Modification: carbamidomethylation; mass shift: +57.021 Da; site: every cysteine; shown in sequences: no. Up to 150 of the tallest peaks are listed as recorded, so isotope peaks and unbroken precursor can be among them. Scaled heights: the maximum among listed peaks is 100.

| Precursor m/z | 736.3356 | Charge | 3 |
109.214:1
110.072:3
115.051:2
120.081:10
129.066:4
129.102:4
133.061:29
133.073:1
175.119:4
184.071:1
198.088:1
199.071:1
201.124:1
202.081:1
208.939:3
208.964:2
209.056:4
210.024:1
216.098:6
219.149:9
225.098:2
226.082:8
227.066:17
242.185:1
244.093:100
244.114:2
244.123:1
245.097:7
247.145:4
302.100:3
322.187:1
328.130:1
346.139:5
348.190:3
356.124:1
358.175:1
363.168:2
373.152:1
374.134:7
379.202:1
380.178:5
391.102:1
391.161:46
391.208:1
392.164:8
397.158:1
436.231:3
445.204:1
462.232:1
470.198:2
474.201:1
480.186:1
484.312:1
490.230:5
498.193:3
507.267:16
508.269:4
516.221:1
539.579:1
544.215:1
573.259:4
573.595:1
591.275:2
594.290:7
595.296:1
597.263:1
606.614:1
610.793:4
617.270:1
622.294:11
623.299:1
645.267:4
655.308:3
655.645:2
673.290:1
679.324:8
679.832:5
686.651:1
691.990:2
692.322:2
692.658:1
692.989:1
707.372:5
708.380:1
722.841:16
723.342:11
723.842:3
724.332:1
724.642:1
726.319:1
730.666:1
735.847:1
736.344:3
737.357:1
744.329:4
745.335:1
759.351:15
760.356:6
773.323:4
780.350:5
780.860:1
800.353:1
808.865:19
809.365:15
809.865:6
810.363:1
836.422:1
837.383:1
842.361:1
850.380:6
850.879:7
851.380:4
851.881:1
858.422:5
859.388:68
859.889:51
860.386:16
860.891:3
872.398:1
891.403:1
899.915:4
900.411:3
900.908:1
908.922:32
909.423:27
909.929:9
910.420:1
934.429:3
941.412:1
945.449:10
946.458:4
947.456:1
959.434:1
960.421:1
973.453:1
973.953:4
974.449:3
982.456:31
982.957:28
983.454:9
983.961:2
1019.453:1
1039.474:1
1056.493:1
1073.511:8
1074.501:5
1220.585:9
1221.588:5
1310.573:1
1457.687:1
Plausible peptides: {"DQFVTGDSHFQSVHDANFR": "99%"}
Monoisotopic mass: 2205.9828 Da; Bonds covered: 17 of 18; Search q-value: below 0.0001; Stretches of unproven order: D1-Q2
Matched peaks:
H immonium: 110.072
F immonium: 120.081
y(1): 175.119
int. VT: 201.124
a(2): 216.098
int. FV-CO: 219.149
int. SH: 225.098
b(2)-H2O: 226.082
b(2)-NH3: 227.066
b(2): 244.093
b(2) 13C: 245.097
int. FV: 247.145
y(2): 322.187
int. FVT: 348.190
a(3): 363.168
b(3)-H2O: 373.152
b(3)-NH3: 374.134
y(6)²⁺: 380.178
b(3): 391.161
b(3) 13C: 392.164
y(3): 436.231
a(4): 462.232
b(4): 490.230
y(4): 507.267
y(4) 13C: 508.269
b(5): 591.275
y(10)²⁺: 610.793
y(5): 622.294
y(5) 13C: 623.299
y(17)³⁺: 655.308
y(17)³⁺ 13C: 655.645
y(11)²⁺: 679.324
y(12)²⁺: 722.841
y(12)²⁺ 13C: 723.342
y(12)²⁺ 13C2: 723.842
parent-NH3³⁺: 730.666
y(6): 759.351
y(6) 13C: 760.356
y(13)²⁺: 780.350
y(14)-NH3²⁺: 800.353
y(14)²⁺: 808.865
y(14)²⁺ 13C: 809.365
y(14)²⁺ 13C2: 809.865
y(14)²⁺ 13C3: 810.363
b(15)-NH3²⁺: 842.361
y(15)-H2O²⁺: 850.380
y(15)-H2O²⁺ 13C: 850.879
y(15)-H2O²⁺ 13C2: 851.380
y(15)-H2O²⁺ 13C3: 851.881
y(7): 858.422
y(15)²⁺: 859.388
y(15)²⁺ 13C: 859.889
y(15)²⁺ 13C2: 860.386
y(15)²⁺ 13C3: 860.891
y(16)-H2O²⁺: 899.915
y(16)-H2O²⁺ 13C: 900.411
y(16)-H2O²⁺ 13C2: 900.908
y(16)²⁺: 908.922
y(16)²⁺ 13C: 909.423
y(16)²⁺ 13C2: 909.929
y(8): 945.449
y(8) 13C: 946.458
y(8) 13C2: 947.456
y(17)-H2O²⁺: 973.453
y(17)²⁺: 982.456
y(17)²⁺ 13C: 982.957
y(17)²⁺ 13C2: 983.454
y(17)²⁺ 13C3: 983.961
y(9)-NH3: 1056.493
y(9): 1073.511
y(10): 1220.585
y(10) 13C: 1221.588

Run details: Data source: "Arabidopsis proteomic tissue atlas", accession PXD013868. This sample is of Arabidopsis thaliana origin. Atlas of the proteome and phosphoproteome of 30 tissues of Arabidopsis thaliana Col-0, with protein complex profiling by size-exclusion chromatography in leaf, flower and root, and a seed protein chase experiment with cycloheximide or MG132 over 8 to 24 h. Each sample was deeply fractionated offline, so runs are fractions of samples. Sample conditions: strain: Columbia-0; genotype: wild type. The digestion used trypsin. The peptide ions were fragmented by HCD; the mass spectrometer was Q Exactive HF.